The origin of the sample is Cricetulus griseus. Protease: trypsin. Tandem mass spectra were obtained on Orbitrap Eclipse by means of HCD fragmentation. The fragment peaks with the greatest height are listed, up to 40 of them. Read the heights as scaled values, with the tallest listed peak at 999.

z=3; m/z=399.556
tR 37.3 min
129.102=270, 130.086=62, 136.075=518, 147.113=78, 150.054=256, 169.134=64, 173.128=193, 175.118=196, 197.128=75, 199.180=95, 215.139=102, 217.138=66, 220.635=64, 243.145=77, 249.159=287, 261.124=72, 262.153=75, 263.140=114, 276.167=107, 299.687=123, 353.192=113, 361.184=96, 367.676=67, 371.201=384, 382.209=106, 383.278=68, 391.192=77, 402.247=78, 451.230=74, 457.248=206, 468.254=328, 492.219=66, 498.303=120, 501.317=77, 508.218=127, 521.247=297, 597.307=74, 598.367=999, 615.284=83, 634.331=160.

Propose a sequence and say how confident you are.
NKQPMPVNIR
Assignment confidence: secure

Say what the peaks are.
175.118: y1
243.145: b2
299.687: y5^2
353.192: b3-H2O
371.201: b3
402.247: y3
451.230: b4-NH3
468.254: b4
501.317: y4
598.367: y5

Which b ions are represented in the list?
b2, b3 and b4.